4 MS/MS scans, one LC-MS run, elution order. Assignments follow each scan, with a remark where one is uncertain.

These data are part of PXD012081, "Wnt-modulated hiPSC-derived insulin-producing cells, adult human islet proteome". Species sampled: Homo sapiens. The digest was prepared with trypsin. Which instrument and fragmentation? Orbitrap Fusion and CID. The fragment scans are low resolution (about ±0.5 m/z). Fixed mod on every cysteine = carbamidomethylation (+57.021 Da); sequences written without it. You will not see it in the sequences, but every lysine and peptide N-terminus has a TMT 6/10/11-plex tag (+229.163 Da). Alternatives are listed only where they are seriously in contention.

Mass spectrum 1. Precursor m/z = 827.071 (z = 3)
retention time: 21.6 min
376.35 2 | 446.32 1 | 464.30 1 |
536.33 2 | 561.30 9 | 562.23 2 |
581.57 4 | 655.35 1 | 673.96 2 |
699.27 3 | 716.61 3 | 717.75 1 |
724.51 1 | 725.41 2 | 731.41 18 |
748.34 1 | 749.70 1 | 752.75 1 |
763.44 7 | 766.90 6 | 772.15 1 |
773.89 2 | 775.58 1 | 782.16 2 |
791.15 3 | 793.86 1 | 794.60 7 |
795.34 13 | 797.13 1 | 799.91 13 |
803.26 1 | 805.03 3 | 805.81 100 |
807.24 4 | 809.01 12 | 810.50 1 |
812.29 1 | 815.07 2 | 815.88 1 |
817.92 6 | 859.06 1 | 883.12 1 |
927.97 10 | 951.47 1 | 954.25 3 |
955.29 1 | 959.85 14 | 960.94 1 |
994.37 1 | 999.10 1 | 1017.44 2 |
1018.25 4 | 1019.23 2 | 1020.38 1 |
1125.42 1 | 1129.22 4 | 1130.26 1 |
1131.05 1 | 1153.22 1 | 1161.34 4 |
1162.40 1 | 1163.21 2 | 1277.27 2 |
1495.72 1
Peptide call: SEN(+0.98)KNEGQDATM(+15.99)YCK 95%
Elemental formula: C94[13C]12H170N23[15N]3O37S2
Bond coverage: 7 of 14
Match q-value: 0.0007
From protein: Neuroplastin (NPTN, Q9Y639)
Annotated peaks:
376.35 y1
561.30 b3
562.23 b3 iso1
673.96 b8 2+
699.27 y3
731.41 b9 2+
766.90 b10 2+
959.85 y12 2+
1018.25 y6
1019.23 y6 iso1
1161.34 b6
1162.40 b6 iso1

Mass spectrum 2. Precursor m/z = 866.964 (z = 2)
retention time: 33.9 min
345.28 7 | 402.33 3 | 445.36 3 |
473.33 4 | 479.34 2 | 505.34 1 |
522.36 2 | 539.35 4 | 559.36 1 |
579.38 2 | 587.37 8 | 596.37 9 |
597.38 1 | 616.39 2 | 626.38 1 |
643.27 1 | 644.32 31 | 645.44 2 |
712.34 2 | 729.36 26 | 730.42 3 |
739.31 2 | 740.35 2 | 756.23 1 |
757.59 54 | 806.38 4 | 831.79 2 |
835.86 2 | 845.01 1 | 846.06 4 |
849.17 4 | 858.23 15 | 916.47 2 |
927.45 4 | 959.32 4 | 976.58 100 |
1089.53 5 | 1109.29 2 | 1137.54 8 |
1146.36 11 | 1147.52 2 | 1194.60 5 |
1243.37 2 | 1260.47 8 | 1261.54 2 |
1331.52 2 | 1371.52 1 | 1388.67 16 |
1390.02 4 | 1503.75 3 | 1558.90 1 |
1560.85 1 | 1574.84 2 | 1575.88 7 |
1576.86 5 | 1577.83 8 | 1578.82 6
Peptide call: DGANGIP(+15.99)GPIGPP(+15.99)GPR 70%
Annotated peaks:
345.28 b1
402.33 b2
445.36 a3
473.33 b3
522.36 y5-NH3
539.35 y5
579.38 y6-NH3
587.37 b4
596.37 y6
597.38 y6 iso1
644.32 b5
645.44 b5 iso1
729.36 a6
739.31 b6-H2O
740.35 b6-NH3
757.59 b6
806.38 y8
858.23 prec-H2O 2+
927.45 b8
976.58 y10
1089.53 y11
1137.54 b10
1146.36 y12
1147.52 y12 iso1
1194.60 b11
1260.47 y13
1261.54 y13 iso1
1331.52 y14
1388.67 y15
1558.90 b15

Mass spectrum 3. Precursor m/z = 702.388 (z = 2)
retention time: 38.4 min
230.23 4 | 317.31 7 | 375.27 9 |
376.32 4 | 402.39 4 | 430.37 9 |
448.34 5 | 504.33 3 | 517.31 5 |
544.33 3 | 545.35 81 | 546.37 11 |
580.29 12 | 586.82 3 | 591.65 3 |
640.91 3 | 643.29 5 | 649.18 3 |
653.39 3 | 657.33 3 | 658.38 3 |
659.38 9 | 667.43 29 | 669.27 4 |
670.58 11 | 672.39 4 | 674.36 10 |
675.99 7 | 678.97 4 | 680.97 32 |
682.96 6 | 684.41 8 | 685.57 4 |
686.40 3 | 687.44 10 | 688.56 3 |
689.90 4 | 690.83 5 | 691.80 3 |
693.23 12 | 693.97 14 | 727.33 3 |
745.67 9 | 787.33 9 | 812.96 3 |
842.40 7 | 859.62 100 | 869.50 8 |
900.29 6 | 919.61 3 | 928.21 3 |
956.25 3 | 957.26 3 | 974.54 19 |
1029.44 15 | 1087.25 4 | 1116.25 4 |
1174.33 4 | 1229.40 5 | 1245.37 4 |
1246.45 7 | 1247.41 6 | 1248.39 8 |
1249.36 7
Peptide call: SLN(+0.98)NQIESIR 98%
Elemental formula: C56[13C]4H103N16[15N]O21
Bond coverage: 7 of 9
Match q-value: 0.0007
From protein: Collagen alpha-1(II) chain (COL2A1, P02458)
Annotated peaks:
317.31 b1
375.27 y3
402.39 a2
430.37 b2
504.33 y4
517.31 a3
544.33 y9 2+
545.35 b3
546.37 b3 iso1
659.38 b4
693.23 prec-H2O 2+
745.67 y6
787.33 b5
842.40 y7-NH3
859.62 y7
974.54 y8
1029.44 b7

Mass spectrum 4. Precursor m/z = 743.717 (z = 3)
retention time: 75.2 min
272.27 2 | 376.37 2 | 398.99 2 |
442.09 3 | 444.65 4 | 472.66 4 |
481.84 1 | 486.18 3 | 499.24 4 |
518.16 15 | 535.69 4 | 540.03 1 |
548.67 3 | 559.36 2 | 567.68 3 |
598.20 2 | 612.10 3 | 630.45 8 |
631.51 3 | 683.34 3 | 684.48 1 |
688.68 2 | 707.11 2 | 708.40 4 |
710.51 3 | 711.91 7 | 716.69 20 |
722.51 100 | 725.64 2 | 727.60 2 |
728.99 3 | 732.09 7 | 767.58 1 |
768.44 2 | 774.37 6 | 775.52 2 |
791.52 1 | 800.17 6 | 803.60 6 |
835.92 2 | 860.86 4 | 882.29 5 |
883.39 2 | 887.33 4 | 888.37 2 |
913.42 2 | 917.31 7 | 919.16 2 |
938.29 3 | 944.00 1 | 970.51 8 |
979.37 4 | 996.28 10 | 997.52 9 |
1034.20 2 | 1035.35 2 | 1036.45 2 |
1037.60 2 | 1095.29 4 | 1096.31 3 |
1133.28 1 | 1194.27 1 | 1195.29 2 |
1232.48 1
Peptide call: LSSPCIM(+15.99)VVN(+0.98)HDASSIPR 80%
Annotated peaks:
518.16 b7 2+
559.36 y5
630.45 y6
631.51 y6 iso1
774.37 b5
775.52 b5 iso1
887.33 b6
888.37 b6 iso1